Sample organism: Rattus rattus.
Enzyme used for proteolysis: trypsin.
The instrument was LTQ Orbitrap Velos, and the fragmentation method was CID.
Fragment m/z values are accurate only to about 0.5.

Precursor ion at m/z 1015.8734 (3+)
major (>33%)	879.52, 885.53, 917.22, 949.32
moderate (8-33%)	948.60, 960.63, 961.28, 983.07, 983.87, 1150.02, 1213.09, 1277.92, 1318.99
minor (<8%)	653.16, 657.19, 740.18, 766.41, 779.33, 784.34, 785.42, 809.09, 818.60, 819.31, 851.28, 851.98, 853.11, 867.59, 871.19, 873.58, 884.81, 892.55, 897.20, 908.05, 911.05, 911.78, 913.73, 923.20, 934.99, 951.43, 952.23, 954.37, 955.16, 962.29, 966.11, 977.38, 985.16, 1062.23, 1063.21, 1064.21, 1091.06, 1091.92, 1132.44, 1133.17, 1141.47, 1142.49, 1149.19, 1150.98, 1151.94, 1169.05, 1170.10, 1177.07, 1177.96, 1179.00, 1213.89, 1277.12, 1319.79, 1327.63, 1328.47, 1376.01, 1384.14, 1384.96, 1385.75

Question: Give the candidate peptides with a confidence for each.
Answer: (itraq8)-M(ox)K(itraq8)FDVFEDFISPTTAAQTLLF, near certain

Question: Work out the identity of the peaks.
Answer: 949.32 (b10++); 983.87 (b11-NH3++ or b11-H2O++); 1062.23 (y10); 1063.21 (y10 M+1); 1213.09 (b16++); 1277.12 (b17++); 1318.99 (b18-NH3++ or b18-H2O++); 1327.63 (b18++); 1384.14 (b19++)